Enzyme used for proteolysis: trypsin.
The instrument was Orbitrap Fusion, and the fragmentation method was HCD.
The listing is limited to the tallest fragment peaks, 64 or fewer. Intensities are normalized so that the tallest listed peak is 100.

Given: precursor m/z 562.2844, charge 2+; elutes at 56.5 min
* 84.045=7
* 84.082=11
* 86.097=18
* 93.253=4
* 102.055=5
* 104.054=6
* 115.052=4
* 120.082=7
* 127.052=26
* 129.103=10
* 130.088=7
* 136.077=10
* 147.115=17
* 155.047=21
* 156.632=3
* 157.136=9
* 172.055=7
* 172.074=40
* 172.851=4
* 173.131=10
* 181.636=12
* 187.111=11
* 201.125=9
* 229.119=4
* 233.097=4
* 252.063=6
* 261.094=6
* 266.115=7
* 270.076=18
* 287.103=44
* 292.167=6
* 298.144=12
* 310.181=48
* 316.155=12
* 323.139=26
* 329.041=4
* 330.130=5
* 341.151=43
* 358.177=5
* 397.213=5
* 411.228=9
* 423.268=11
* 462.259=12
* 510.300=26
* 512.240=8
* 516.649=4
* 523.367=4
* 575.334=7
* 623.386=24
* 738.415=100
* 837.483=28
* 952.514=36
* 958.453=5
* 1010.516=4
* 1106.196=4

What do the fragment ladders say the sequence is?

The neutral mass is 1122.554 Da for the 2+ precursor at m/z 562.2844.

Start at 19.018 (water plus a proton) and follow the y series from the C-terminus:
y1 147.115: +128.097 = K
y2 310.181: +163.066 = Y
y3 423.268: +113.087 = L/I
y4 510.300: +87.032 = S
y5 623.386: +113.086 = L/I
y6 738.415: +115.029 = D
y7 837.483: +99.068 = V
y8 952.514: +115.031 = D
From the last y ion to the whole peptide (MH+): 171.05 = possibly G + N (order not shown)

For the b series, read from the N-terminus and start from a proton (1.007):
b2 172.074: +171.067 = possibly G + N (order not shown)
b3 287.103: +115.029 = D

These steps get as far as <gap 171.067>DVDLSLYK, leaving the gaps open. Each L may be isoleucine.

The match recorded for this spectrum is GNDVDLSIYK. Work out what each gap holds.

171.067 Da is GN, whose residues add up to 171.064.
Total: 1122.556 Da calculated, 1122.554 Da from the precursor.

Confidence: 0.99
Identified fragments: 147.115: y1, 310.181: y2, 423.268: y3, 510.300: y4, 623.386: y5, 738.415: y6, 837.483: y7, 952.514: y8, 172.074: b2, 287.103: b3, 129.103: y1-H2O, 130.088: y1-NH3, 155.047: b2-NH3, 270.076: b3-NH3, 173.131: int. LS-CO, 201.125: int. LS, 298.144: int. DLS-H2O, 316.155: int. DLS, 84.082: imm K-NH3, 86.097: imm L/I, 136.077: imm Y